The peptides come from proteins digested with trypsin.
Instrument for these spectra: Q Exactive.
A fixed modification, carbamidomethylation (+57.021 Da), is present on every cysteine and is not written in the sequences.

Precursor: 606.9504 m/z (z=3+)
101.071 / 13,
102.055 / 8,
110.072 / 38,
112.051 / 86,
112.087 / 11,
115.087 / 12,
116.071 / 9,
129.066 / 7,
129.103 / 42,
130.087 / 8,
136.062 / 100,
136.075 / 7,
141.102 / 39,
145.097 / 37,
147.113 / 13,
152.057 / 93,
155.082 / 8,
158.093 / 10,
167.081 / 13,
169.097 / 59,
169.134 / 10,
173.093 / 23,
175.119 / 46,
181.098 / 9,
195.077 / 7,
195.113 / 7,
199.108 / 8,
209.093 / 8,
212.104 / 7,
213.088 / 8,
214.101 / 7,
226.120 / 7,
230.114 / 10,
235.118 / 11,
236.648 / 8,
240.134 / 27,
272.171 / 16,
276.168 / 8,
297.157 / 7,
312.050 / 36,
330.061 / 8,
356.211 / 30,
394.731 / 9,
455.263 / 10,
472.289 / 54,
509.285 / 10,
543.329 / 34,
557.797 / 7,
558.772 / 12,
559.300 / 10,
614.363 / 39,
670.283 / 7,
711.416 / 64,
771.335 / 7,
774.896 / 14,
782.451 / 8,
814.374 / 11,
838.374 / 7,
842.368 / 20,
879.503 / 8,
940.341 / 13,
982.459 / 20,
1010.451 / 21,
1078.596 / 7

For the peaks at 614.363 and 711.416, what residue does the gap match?
gap=97.053; residue=proline (P); residue mass=97.053

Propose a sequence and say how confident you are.
TAES(+79.97)DREAPAPAAPVTR
Match confidence: confident

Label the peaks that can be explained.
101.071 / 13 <none>,
102.055 / 8 <imm. E>,
110.072 / 38 <none>,
112.051 / 86 <none>,
112.087 / 11 <imm. R-NH3>,
115.087 / 12 <none>,
116.071 / 9 <none>,
129.066 / 7 <none>,
129.103 / 42 <none>,
130.087 / 8 <none>,
136.062 / 100 <none>,
136.075 / 7 <none>,
141.102 / 39 <none>,
145.097 / 37 <a2>,
147.113 / 13 <none>,
152.057 / 93 <none>,
155.082 / 8 <b2-H2O>,
158.093 / 10 <y1-NH3>,
167.081 / 13 <none>,
169.097 / 59 <none>,
169.134 / 10 <none>,
173.093 / 23 <b2>,
175.119 / 46 <y1>,
181.098 / 9 <none>,
195.077 / 7 <none>,
195.113 / 7 <none>,
199.108 / 8 <none>,
209.093 / 8 <none>,
212.104 / 7 <none>,
213.088 / 8 <none>,
214.101 / 7 <none>,
226.120 / 7 <none>,
230.114 / 10 <none>,
235.118 / 11 <none>,
236.648 / 8 <y4^2>,
240.134 / 27 <internal APA>,
272.171 / 16 <y5^2>,
276.168 / 8 <y2>,
297.157 / 7 <none>,
312.050 / 36 <none>,
330.061 / 8 <none>,
356.211 / 30 <y7^2>,
394.731 / 9 <none>,
455.263 / 10 <y4-NH3>,
472.289 / 54 <y4>,
509.285 / 10 <none>,
543.329 / 34 <y5>,
557.797 / 7 <none>,
558.772 / 12 <none>,
559.300 / 10 <none>,
614.363 / 39 <y6>,
670.283 / 7 <none>,
711.416 / 64 <y7>,
771.335 / 7 <b7-H3PO4>,
774.896 / 14 <y15-H3PO4^2>,
782.451 / 8 <y8>,
814.374 / 11 <none>,
838.374 / 7 <none>,
842.368 / 20 <b8-H3PO4>,
879.503 / 8 <y9>,
940.341 / 13 <b8>,
982.459 / 20 <none>,
1010.451 / 21 <b10-H3PO4>,
1078.596 / 7 <none>

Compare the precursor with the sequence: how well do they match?
The calculated m/z equals 606.9509; accordingly, the error equals -0.8 ppm.